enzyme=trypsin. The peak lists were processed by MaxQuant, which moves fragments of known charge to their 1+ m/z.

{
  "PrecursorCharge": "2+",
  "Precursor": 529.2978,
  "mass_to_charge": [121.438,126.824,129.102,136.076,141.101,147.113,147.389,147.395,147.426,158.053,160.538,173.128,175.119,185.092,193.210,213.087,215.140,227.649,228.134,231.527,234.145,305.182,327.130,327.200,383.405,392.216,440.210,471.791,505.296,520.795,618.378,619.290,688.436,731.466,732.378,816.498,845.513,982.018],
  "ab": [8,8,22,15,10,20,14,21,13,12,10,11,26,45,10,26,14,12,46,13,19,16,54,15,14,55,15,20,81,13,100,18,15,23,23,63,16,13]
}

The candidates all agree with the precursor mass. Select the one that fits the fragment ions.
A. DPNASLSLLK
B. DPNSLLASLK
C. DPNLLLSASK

Candidate C, DPNLLLSASK. Matched b and y ions stand at 6 for A, 6 for B and 12 for C.

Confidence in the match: 0.99
Peak identities: 618.378 y6; 505.296 y5; 392.216 y4; 327.130 b3; 228.134 internal NL; 185.092 a2; 213.087 b2; 731.466 y7; 129.102 y1-H2O; 147.113 y1; 471.791 y9++; 234.145 y2; 845.513 y8; 305.182 y3; 440.210 b4